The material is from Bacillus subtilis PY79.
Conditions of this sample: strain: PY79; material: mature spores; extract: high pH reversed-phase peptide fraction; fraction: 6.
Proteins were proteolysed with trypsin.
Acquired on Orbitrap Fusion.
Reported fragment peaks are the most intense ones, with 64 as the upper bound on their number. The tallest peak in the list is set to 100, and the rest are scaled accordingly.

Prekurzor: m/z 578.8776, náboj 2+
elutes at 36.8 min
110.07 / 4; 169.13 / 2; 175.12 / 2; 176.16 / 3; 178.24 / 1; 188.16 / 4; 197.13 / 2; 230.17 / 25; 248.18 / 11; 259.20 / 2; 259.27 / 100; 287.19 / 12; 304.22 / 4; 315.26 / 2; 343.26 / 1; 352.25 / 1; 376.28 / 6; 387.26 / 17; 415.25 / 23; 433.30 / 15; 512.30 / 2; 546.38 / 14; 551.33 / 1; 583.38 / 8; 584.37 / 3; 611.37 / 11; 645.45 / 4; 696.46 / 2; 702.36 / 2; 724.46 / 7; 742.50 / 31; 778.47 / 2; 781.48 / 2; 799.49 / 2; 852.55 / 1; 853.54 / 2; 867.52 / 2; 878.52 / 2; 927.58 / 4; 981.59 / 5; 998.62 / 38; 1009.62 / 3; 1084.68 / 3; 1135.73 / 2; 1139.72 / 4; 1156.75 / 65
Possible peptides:
- [TMT6plex]-GQPVLGK[TMT6plex], 99%
Modifications: a TMT 6/10/11-plex tag on the N-terminus and a TMT 6/10/11-plex tag on K7; Elemental formula: C47[13C]8H95N11[15N]2O13; Theoretical neutral mass: 1155.7381 Da; Protein: Disulfide bond formation protein D (bdbD, O32218); Residues: 48-54; Protein's organism: Bacillus subtilis; Neutral mass: 1155.741 Da; Residues whose order the peaks leave open: none
Fragment assignments:
110.07 / 4 "none"; 169.13 / 2 "none"; 175.12 / 2 "none"; 176.16 / 3 "none"; 178.24 / 1 "none"; 188.16 / 4 "none"; 197.13 / 2 "none"; 230.17 / 25 "tag ion"; 248.18 / 11 "none"; 259.20 / 2 "a1"; 259.27 / 100 "none"; 287.19 / 12 "b1"; 304.22 / 4 "none"; 315.26 / 2 "none"; 343.26 / 1 "none"; 352.25 / 1 "none"; 376.28 / 6 "y1"; 387.26 / 17 "a2"; 415.25 / 23 "b2"; 433.30 / 15 "y2"; 512.30 / 2 "b3"; 546.38 / 14 "y3"; 551.33 / 1 "none"; 583.38 / 8 "a4"; 584.37 / 3 "none"; 611.37 / 11 "b4"; 645.45 / 4 "y4"; 696.46 / 2 "a5"; 702.36 / 2 "none"; 724.46 / 7 "b5"; 742.50 / 31 "y5"; 778.47 / 2 "none"; 781.48 / 2 "b6"; 799.49 / 2 "none"; 852.55 / 1 "none"; 853.54 / 2 "y6-17"; 867.52 / 2 "none"; 878.52 / 2 "none"; 927.58 / 4 "none"; 981.59 / 5 "none"; 998.62 / 38 "none"; 1009.62 / 3 "none"; 1084.68 / 3 "none"; 1135.73 / 2 "none"; 1139.72 / 4 "none"; 1156.75 / 65 "p"